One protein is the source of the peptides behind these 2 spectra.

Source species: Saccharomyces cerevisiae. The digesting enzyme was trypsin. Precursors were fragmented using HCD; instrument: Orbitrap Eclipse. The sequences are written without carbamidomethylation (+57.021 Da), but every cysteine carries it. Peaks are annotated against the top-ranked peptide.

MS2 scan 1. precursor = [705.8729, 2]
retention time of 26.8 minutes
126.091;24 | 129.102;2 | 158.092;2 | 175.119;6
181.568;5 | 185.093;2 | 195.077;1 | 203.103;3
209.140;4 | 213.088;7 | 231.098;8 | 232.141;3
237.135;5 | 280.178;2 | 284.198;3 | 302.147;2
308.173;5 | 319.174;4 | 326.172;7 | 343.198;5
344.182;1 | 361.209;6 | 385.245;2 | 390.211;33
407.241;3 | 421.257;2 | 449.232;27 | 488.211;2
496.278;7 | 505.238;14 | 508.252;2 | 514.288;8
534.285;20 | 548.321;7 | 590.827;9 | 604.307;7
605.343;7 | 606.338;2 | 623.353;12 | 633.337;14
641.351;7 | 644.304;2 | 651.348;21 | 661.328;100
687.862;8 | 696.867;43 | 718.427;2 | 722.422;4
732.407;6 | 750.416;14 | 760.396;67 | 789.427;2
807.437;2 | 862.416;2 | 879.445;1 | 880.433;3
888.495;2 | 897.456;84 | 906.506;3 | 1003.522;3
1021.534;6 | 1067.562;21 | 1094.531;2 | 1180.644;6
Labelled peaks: y1 = 175.12 | y2 = 232.14 | y3 = 319.17 | y4 = 390.21 | y5 = 505.24 | y6 = 604.31 | y7 = 661.33 | y8 = 760.40 | y9 = 897.46 | y9^2+ = 449.23 | y10 = 1067.56 | y10^2+ = 534.29 | y11 = 1180.64 | y11^2+ = 590.83 | y12^2+ = 641.35 | b2 = 231.10 | b3 = 344.18 | b4 = 514.29 | b5 = 651.35 | b6 = 750.42 | b7 = 807.44 | b8 = 906.51 | b9 = 1021.53 | y1-NH3 = 158.09 | y3-NH3 = 302.15 | y5-NH3 = 488.21 | y7-NH3 = 644.30 | y9-H2O = 879.45 | y9-NH3 = 880.43 | b2-H2O = 213.09 | b3-H2O = 326.17 | b4-H2O = 496.28 | b5-H2O = 633.34 | b6-H2O = 732.41 | b7-H2O = 789.43 | b8-H2O = 888.50 | b9-H2O = 1003.52 | a2 = 203.10 | a5 = 623.35 | a6 = 722.42 | precursor-H2O^2+ = 696.87 | internal HV-CO = 209.14 | internal HV = 237.14 | internal K(ac)H-CO = 280.18 | internal LK(ac) = 284.20 | internal K(ac)H = 308.17 | internal TLK(ac) = 385.25 | internal K(ac)HV = 407.24 | internal LK(ac)H = 421.26 | K(ac)-NH3 immonium = 126.09
Likeliest peptide: ETLK(ac)HVGVDASGR 0.99

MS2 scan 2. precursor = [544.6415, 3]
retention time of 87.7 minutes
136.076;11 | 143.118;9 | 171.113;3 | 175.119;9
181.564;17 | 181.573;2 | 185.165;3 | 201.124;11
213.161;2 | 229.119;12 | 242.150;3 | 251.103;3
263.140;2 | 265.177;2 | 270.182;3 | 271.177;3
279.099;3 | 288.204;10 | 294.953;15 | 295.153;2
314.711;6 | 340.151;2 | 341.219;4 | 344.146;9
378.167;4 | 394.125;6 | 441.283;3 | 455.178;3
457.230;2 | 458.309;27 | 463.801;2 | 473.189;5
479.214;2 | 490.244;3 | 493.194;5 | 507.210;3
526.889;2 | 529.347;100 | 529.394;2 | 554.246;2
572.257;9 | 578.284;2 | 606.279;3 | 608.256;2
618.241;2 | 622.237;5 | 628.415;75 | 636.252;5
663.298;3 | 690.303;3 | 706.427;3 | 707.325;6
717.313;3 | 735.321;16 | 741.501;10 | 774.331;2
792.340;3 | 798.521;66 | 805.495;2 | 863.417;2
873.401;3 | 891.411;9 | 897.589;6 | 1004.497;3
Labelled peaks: y1 = 175.12 | y2 = 288.20 | y3 = 458.31 | y4 = 529.35 | y4^2+ = 265.18 | y5 = 628.42 | y5^2+ = 314.71 | y6 = 741.50 | y7 = 798.52 | y8 = 897.59 | b2 = 229.12 | b4 = 457.23 | b5 = 572.26 | b6 = 735.32 | b8 = 891.41 | b9 = 1004.50 | y2-NH3 = 271.18 | y3-NH3 = 441.28 | b5-H2O = 554.25 | b6-H2O = 717.31 | b8-H2O = 873.40 | a2 = 201.12 | a6 = 707.33 | a8 = 863.42 | internal GL = 171.11 | internal LV-CO = 185.17 | internal LV = 213.16 | internal AK(ac) = 242.15 | internal DY-CO = 251.10 | internal YV = 263.14 | internal VGL = 270.18 | internal DY = 279.10 | internal VAK(ac) = 341.22 | internal LDD = 344.15 | internal DYV = 378.17 | internal DDY = 394.13 | internal ELDD = 473.19 | internal DDYV = 493.19 | internal LDDY = 507.21 | Y immonium = 136.08 | K(ac) immonium = 143.12
Likeliest peptide: VELDDYVGLVAK(ac)LR 0.99

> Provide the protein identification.
Fimbrin (SAC6, P32599).

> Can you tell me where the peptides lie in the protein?
ETLKHVGVDASGR (58-70), VELDDYVGLVAKLR (71-84).

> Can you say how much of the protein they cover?
Of 642 residues, they cover 27 (4%).